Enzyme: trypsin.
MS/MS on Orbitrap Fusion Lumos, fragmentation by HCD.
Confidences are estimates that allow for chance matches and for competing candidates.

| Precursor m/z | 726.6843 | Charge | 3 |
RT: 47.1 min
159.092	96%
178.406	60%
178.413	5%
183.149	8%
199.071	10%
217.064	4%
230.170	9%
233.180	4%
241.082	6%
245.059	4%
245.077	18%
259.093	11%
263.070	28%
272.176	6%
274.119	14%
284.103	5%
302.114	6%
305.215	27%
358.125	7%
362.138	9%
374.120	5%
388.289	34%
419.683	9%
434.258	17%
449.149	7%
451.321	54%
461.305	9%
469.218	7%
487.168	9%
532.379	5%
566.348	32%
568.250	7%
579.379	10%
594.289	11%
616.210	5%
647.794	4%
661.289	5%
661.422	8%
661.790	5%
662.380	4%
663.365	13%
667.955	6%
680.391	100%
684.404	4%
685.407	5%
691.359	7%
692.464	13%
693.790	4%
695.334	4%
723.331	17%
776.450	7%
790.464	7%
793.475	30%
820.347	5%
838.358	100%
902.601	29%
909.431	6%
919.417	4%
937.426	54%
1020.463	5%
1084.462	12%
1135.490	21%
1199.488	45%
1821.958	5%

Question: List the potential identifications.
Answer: [+304.2071]-EC[+57.0215]EDVM[+15.9949]DWINDK[+304.2071]
ID confidence: very strong, 99%

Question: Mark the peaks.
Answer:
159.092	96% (immonium W)
178.406	60% (?)
178.413	5% (?)
183.149	8% (?)
199.071	10% (?)
217.064	4% (?)
230.170	9% (?)
233.180	4% (?)
241.082	6% (?)
245.059	4% (?)
245.077	18% (int ED)
259.093	11% (?)
263.070	28% (int M[+15.9949]D)
272.176	6% (?)
274.119	14% (int DW-28)
284.103	5% (?)
302.114	6% (int DW)
305.215	27% (cleaved tag)
358.125	7% (?)
362.138	9% (int DVM[+15.9949])
374.120	5% (?)
388.289	34% (?)
419.683	9% (?)
434.258	17% (b1)
449.149	7% (int M[+15.9949]DW)
451.321	54% (y1)
461.305	9% (?)
469.218	7% (?)
487.168	9% (?)
532.379	5% (?)
566.348	32% (y2)
568.250	7% (?)
579.379	10% (?)
594.289	11% (b2)
616.210	5% (?)
647.794	4% (?)
661.289	5% (?)
661.422	8% (?)
661.790	5% (?)
662.380	4% (y3-18)
663.365	13% (y3-17)
667.955	6% (?)
680.391	100% (y3)
684.404	4% (?)
685.407	5% (?)
691.359	7% (?)
692.464	13% (?)
693.790	4% (?)
695.334	4% (a3)
723.331	17% (b3)
776.450	7% (y4-17)
790.464	7% (?)
793.475	30% (y4)
820.347	5% (b4-18)
838.358	100% (b4)
902.601	29% (?)
909.431	6% (a5)
919.417	4% (b5-18)
937.426	54% (b5)
1020.463	5% (b6-64)
1084.462	12% (b6)
1135.490	21% (b7-64)
1199.488	45% (b7)
1821.958	5% (?)

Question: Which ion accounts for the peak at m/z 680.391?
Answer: The peak at m/z 680.391 belongs to y3, i.e. the last 3 residues (NDK), charge 1+.